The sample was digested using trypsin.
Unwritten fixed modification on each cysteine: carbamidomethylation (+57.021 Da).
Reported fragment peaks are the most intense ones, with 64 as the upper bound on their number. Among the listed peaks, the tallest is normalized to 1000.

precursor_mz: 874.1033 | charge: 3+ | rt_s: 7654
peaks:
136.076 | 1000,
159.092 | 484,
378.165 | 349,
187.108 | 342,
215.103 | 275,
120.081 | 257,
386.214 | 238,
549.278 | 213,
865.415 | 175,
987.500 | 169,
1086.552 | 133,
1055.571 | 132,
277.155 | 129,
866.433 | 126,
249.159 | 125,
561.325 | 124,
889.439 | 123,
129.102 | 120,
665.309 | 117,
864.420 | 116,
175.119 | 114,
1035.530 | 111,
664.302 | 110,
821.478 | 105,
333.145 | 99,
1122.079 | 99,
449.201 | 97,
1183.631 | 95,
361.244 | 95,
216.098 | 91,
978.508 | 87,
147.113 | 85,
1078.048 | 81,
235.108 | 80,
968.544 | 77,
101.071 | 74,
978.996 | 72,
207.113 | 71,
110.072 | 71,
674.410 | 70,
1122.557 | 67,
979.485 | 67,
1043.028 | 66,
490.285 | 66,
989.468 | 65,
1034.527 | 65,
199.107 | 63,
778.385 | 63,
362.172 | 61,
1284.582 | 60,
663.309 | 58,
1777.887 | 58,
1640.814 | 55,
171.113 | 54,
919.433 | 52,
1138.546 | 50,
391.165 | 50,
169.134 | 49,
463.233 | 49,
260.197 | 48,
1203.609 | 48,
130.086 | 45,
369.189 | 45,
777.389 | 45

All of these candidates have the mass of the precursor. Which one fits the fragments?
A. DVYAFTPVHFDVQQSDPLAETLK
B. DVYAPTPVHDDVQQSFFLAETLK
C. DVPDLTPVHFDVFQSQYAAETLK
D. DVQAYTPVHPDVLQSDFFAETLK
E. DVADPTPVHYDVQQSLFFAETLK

Result: B, DVYAPTPVHDDVQQSFFLAETLK.

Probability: 99%
Ions assigned: 147.113 [y1]; 260.197 [y2]; 361.244 [y3]; 490.285 [y4]; 561.325 [y5]; 674.410 [y6]; 821.478 [y7]; 968.544 [y8]; 1055.571 [y9]; 1183.631 [y10]; 1640.814 [y14]; 1777.887 [y15]; 889.439 [y15 2+]; 987.500 [y17 2+]; 1086.552 [y19 2+]; 1122.079 [y20 2+]; 1203.609 [y21 2+]; 215.103 [b2]; 378.165 [b3]; 449.201 [b4]; 129.102 [y1-H2O]; 130.086 [y1-NH3]; 978.508 [y17-H2O 2+]; 978.996 [y17-NH3 2+]; 1078.048 [y19-NH3 2+]; 187.108 [a2]; 171.113 [PT-CO internal]; 199.107 [PT internal]; 207.113 [YA-CO internal]; 216.098 [QS internal]; 235.108 [YA internal]; 663.309 [PVHDDV internal]; 101.071 [imm. Q]; 110.072 [imm. H]; 120.081 [imm. F]; 136.076 [imm. Y]